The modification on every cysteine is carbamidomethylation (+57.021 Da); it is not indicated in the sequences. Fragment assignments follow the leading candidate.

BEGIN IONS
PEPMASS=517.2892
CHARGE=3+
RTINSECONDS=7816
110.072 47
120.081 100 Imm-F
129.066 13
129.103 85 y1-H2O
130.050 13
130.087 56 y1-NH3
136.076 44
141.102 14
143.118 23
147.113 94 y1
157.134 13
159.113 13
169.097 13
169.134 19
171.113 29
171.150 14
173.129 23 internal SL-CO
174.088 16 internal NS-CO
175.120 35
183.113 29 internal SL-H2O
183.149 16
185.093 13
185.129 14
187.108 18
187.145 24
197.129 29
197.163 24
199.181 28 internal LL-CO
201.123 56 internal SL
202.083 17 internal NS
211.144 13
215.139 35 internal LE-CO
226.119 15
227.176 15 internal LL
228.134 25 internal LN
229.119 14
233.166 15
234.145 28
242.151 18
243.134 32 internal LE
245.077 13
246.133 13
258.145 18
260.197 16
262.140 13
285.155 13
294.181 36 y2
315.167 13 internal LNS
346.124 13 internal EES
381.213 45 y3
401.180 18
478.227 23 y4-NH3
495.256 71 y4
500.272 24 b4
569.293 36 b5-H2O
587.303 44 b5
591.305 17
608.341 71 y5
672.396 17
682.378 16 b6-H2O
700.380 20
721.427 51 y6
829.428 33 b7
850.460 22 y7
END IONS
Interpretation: KLEESLELLNSFK [confident]
Mods: none
Monoisotopic mass: 1548.8399 Da
Share of listed intensity explained: 62%
Cleavages seen: 9 of 12
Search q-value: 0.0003
Protein match: Sideroflexin-5 (sfxn-5, Q5FC79)
Location: 50-62
Species: Caenorhabditis elegans
Measured neutral mass: 1548.846 Da
Order taken from the database: K1-E4

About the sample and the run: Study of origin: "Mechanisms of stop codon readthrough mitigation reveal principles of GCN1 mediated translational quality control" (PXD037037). The study's record names Caenorhabditis elegans and Homo sapiens. The protease used was trypsin. The measurements used Q Exactive HF as the mass spectrometer and HCD for fragmentation.